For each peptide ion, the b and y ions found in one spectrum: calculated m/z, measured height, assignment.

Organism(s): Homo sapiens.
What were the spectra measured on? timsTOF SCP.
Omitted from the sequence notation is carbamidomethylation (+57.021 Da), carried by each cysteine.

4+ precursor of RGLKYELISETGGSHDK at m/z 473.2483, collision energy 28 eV
peak 973.583 / 13 <b8>
peak 917.396 / 6 <y9>
peak 860.499 / 25 <b7>
peak 830.364 / 30 <y8>
peak 747.415 / 16 <b6>
peak 701.321 / 27 <y7>
peak 600.274 / 31 <y6>
peak 543.252 / 18 <y5>
peak 530.811 / 3 <b9++>
peak 486.231 / 20 <y4>
peak 459.202 / 12 <y9++>
peak 455.309 / 30 <b4>
peak 430.753 / 65 <b7++>
peak 399.199 / 23 <y3>
peak 374.211 / 100 <b6++>
peak 351.164 / 32 <y7++>
peak 327.214 / 20 <b3>
peak 300.640 / 27 <y6++>
peak 262.140 / 24 <y2>

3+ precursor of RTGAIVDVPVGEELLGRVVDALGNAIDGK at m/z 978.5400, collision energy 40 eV
peak 1308.229 / 89 <b26++>
peak 1072.563 / 28 <y11>
peak 1038.576 / 75 <b20++>
peak 931.528 / 91 <b18++>
peak 858.468 / 29 <y9>
peak 812.462 / 24 <b8>
peak 787.431 / 84 <y8>
peak 718.891 / 69 <b14++>
peak 713.394 / 36 <b7>
peak 674.347 / 100 <y7>
peak 662.349 / 44 <b13++>
peak 204.134 / 66 <y2>

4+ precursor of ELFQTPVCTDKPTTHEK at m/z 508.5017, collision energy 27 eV
peak 1216.563 / 20 <y10>
peak 1056.532 / 26 <y9>
peak 955.484 / 25 <y8>
peak 894.933 / 12 <y15++>
peak 840.457 / 20 <y7>
peak 757.369 / 49 <y13++>
peak 716.361 / 22 <b6>
peak 712.362 / 52 <y6>
peak 708.845 / 23 <b12++>
peak 706.846 / 100 <y12++>
peak 658.319 / 45 <y11++>
peak 619.309 / 75 <b5>
peak 615.310 / 47 <y5>
peak 608.785 / 88 <y10++>
peak 528.770 / 24 <y9++>
peak 518.261 / 25 <b4>
peak 514.262 / 34 <y4>
peak 420.732 / 63 <y7++>
peak 413.214 / 65 <y3>
peak 390.202 / 41 <b3>
peak 356.685 / 35 <y6++>
peak 276.155 / 21 <y2>
peak 243.134 / 21 <b2>

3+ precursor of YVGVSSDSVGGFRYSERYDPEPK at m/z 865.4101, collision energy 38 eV
peak 1216.080 / 41 <y22++>
peak 1176.032 / 66 <b21++>
peak 1166.546 / 58 <y21++>
peak 1062.985 / 69 <b19++>
peak 850.905 / 66 <y14++>
peak 708.320 / 45 <b7>
peak 470.261 / 100 <y4>
peak 419.229 / 64 <b4>
peak 320.160 / 44 <b3>

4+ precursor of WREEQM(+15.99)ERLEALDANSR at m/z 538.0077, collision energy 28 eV
peak 887.415 / 22 <b14++>
peak 851.896 / 20 <b13++>
peak 794.383 / 30 <b12++>
peak 746.379 / 29 <y7>
peak 737.841 / 100 <b11++>
peak 729.331 / 27 <b5>
peak 702.322 / 24 <b10++>
peak 675.342 / 20 <y6>
peak 637.801 / 29 <b9++>
peak 601.273 / 14 <b4>
peak 581.259 / 23 <b8++>
peak 562.258 / 57 <y5>
peak 447.231 / 48 <y4>
peak 438.687 / 23 <b6++>
peak 438.215 / 38 <y8++>
peak 376.194 / 29 <y3>
peak 338.175 / 19 <y6++>
peak 262.151 / 30 <y2>

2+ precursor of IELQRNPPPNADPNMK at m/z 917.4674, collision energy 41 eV
peak 886.409 / 69 <y8>
peak 754.421 / 68 <b6>
peak 640.378 / 8 <b5>
peak 604.276 / 85 <y5>
peak 489.249 / 45 <y4>
peak 484.277 / 39 <b4>
peak 278.153 / 100 <y2>

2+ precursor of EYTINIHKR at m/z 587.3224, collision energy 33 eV
peak 999.526 / 40 <b8>
peak 881.532 / 71 <y7>
peak 780.484 / 73 <y6>
peak 667.400 / 90 <y5>
peak 621.288 / 20 <b5>
peak 553.357 / 100 <y4>
peak 507.245 / 14 <b4>
peak 440.273 / 75 <y3>
peak 394.161 / 23 <b3>
peak 303.214 / 4 <y2>
peak 293.113 / 35 <b2>

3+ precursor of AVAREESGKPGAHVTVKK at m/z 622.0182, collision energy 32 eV
peak 936.562 / 55 <y9>
peak 928.485 / 56 <b9>
peak 859.471 / 67 <b17++>
peak 711.451 / 53 <y6>
peak 574.392 / 24 <y5>
peak 468.785 / 58 <y9++>
peak 464.746 / 100 <b9++>
peak 372.188 / 60 <b7++>
peak 356.229 / 87 <y6++>
peak 275.208 / 92 <y2>

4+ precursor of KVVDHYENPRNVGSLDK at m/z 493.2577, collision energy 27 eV
peak 871.431 / 62 <b7>
peak 822.392 / 50 <y14++>
peak 798.400 / 100 <b14++>
peak 764.879 / 66 <y13++>
peak 696.349 / 91 <y12++>
peak 618.346 / 51 <y6>
peak 614.818 / 98 <y11++>
peak 579.325 / 100 <b5>
peak 550.296 / 98 <y10++>
peak 519.277 / 56 <y5>
peak 444.749 / 89 <y8++>
peak 375.224 / 64 <y3>

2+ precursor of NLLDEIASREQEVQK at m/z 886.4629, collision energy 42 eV
peak 1316.680 / 49 <y11>
peak 1269.643 / 52 <b11>
peak 1074.554 / 72 <y9>
peak 1012.542 / 57 <b9>
peak 760.384 / 61 <y6>
peak 631.341 / 49 <y5>
peak 585.288 / 89 <b5>
peak 503.282 / 88 <y4>
peak 456.245 / 100 <b4>
peak 374.240 / 55 <y3>
peak 341.218 / 91 <b3>
peak 275.171 / 79 <y2>
peak 228.134 / 42 <b2>

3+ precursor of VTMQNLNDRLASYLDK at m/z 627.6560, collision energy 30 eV
peak 1421.738 / 32 <y12>
peak 1080.568 / 20 <y9>
peak 965.541 / 19 <y8>
peak 891.446 / 69 <y15++>
peak 867.928 / 33 <b15++>
peak 840.922 / 71 <y14++>
peak 809.440 / 31 <y7>
peak 775.402 / 100 <y13++>
peak 711.373 / 39 <y12++>
peak 696.356 / 28 <y6>
peak 687.349 / 23 <b6>
peak 654.351 / 44 <y11++>
peak 625.319 / 30 <y5>
peak 597.809 / 46 <y10++>
peak 574.265 / 25 <b5>
peak 538.287 / 30 <y4>
peak 536.764 / 48 <b9++>
peak 483.274 / 38 <y8++>
peak 460.222 / 20 <b4>
peak 375.224 / 54 <y3>
peak 262.140 / 18 <y2>

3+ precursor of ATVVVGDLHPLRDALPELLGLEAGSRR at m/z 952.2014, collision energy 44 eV
peak 1107.129 / 69 <y20++>
peak 845.459 / 72 <y8>
peak 546.311 / 69 <y5>
peak 371.229 / 100 <b4>
peak 272.160 / 56 <b3>